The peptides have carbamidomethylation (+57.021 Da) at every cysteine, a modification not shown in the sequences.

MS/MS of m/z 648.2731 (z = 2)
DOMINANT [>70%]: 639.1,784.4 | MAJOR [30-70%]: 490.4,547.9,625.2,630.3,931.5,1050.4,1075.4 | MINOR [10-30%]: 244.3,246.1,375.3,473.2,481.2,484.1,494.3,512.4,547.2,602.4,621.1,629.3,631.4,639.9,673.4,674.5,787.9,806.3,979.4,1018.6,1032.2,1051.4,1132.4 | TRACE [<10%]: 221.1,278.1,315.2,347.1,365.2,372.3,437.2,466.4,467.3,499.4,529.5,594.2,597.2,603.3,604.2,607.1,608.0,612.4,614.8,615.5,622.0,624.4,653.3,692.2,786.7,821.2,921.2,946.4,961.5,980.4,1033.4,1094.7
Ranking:
1. YGGSFMYDEAR (99%)
Mods: none
Formula: C57H78N14O19S
Error: +2.2 ppm
Matched intensity: 58%
Bond coverage: 9 of 10
Source protein: Acetylglutamate kinase (argB, A0A1F2PIW9)
Position in protein: 30-40
Fragment ions: 221.1 = b_2, 246.1 = y_2, 278.1 = b_3, 347.1 = b_4-H2O, 365.2 = b_4, 375.3 = y_3, 466.4 = y_7(2+), 473.2 = y_4-NH3, 490.4 = y_4, 494.3 = b_5-H2O, 512.4 = b_5, 625.2 = b_6-H2O, 639.1 = parent-H2O(2+), 653.3 = y_5, 784.4 = y_6, 806.3 = b_7, 921.2 = b_8, 931.5 = y_7, 1018.6 = y_8, 1050.4 = b_9, 1051.4 = b_9 M+1, 1075.4 = y_9, 1132.4 = y_10

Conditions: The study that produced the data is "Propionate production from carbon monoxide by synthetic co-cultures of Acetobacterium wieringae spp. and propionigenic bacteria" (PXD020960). Species in the dataset: Acetobacterium wieringae and Anaerotignum neopropionicum DSM 3847. Protease used: trypsin. Recorded with CID fragmentation (instrument: LTQ Orbitrap). MS2 resolution: low (0.5 m/z tolerance).